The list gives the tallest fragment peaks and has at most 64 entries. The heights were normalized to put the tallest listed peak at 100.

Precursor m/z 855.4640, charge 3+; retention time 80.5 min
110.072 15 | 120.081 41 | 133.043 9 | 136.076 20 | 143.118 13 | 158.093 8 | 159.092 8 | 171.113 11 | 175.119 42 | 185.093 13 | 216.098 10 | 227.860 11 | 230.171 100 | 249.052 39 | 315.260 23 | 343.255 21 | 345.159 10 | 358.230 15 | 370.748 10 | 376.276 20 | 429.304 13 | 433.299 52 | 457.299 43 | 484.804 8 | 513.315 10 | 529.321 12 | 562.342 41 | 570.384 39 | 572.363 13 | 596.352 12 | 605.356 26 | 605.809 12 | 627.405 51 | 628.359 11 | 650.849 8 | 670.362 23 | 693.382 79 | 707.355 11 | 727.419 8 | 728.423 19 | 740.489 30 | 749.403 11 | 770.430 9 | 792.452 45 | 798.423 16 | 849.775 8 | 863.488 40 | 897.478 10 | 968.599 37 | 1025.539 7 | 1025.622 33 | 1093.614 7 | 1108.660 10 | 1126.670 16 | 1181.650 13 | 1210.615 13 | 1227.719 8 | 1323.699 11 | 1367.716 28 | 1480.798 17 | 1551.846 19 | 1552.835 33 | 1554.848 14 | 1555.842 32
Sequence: [+229.1629]-GAVIGIDLGTTNSC[+57.0215]LAVMEGK[+229.1629] (99%)
Modified residues: a TMT 6/10/11-plex tag on the N-terminus, carbamidomethylation on C14 and a TMT 6/10/11-plex tag on K21; Theoretical neutral mass: 2563.3755 Da; Cleavages seen: 15 of 20; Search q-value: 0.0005; Protein: Heat shock 70 kDa protein cognate 5 (Hsc70-5, P29845)
Peaks accounted for: C(cam) immonium at 133.043 | int. AV-CO at 143.118 | int. AV at 171.113 | int. TN at 216.098 | cleaved tag at 230.171 | int. C[+57.0215]LA at 345.159 | b2 at 358.230 | y1 at 376.276 | a3 at 429.304 | y2 at 433.299 | b3 at 457.299 | y3 at 562.342 | b4 at 570.384 | b5 at 627.405 | y4 at 693.382 | b6 at 740.489 | y5 at 792.452 | y6 at 863.488 | b8 at 968.599 | b9 at 1025.622 | b10-H2O at 1108.660 | b10 at 1126.670 | b11 at 1227.719

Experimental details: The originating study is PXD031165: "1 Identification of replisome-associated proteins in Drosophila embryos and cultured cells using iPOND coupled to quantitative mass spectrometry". In terms of species, the sample is from Drosophila melanogaster. Sample details: extract: iPOND streptavidin pull-down of EdU-labelled nascent chromatin; multiplexed conditions: EdU pulse and thymidine chase replicates. Peptides were produced with trypsin as the protease. Fragmentation type: HCD.